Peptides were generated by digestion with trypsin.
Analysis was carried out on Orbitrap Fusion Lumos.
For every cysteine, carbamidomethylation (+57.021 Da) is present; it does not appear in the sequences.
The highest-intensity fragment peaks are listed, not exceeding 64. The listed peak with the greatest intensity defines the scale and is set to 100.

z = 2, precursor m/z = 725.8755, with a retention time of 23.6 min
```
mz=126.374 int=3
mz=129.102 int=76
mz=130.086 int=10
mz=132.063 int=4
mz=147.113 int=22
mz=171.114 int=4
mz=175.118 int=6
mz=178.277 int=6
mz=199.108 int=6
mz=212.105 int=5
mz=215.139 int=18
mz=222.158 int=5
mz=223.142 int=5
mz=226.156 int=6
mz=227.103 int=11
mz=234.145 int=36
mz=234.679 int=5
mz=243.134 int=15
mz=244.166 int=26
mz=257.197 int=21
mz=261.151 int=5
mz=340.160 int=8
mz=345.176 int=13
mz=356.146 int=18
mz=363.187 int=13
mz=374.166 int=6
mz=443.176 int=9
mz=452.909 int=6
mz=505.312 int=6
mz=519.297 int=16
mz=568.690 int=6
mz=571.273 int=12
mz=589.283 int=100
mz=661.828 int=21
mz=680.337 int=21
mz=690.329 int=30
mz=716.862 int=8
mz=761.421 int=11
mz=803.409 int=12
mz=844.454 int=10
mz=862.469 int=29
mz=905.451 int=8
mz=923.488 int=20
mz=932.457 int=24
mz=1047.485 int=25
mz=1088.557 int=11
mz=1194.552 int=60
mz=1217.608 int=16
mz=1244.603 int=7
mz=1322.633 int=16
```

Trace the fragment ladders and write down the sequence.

Neutral mass 1449.736 Da (precursor m/z 725.8755, 2+).

The y series is read from the C-terminus and starts from water plus a proton (19.018):
y1 147.113: +128.095 = K
y2 234.145: +87.032 = S
y3 363.187: +129.042 = E
y5 589.283: +226.096 = perhaps E + P (order unknown)
y6 690.329: +101.046 = T
y7 803.409: +113.080 = L/I
y8 932.457: +129.048 = E
y9 1047.485: +115.028 = D
y10 1194.552: +147.067 = F
y11 1322.633: +128.081 = K
Subtracting the last y ion from MH+: 128.11 = K

b ladder, starting at 1.007 for a proton, read from the N-terminus:
b2 257.197: +256.190 = maybe K + K
b4 519.297: +262.100 = perhaps D + F, or M + M (order unknown)
b6 761.421: +242.124 = perhaps E + L/I, or K + N (order unknown)
b7 862.469: +101.048 = T
b9 1088.557: +226.088 = perhaps E + P (order unknown)
b10 1217.608: +129.051 = E
Gap between the last b ion and the whole peptide (MH+, less water): 215.13 = perhaps K + S (order unknown)

What the steps support is KKFDELT<gap 226.088>ESK; they leave the rest open. Mass does not tell L from I, so L stands for either.

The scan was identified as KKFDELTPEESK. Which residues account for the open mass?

PE accounts for the 226.088 gap (calc. 226.095).
Total: 1449.735 Da calculated, 1449.736 Da from the precursor.

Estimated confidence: confident, 99%
Matched peaks: y1-18 129.102 | y1-17 130.086 | y1 147.113 | internal TP-28 171.114 | internal TP 199.108 | internal LT 215.139 | internal PE 227.103 | y2 234.145 | internal EL 243.134 | b2 257.197 | y3-18 345.176 | internal PEE 356.146 | y3 363.187 | internal PEES 443.176 | b4 519.297 | y5-18 571.273 | y5 589.283 | y11^2 661.828 | y6 690.329 | p-18^2 716.862 | b6 761.421 | y7 803.409 | b7-18 844.454 | b7 862.469 | y8 932.457 | y9 1047.485 | b9 1088.557 | y10 1194.552 | b10 1217.608 | y11 1322.633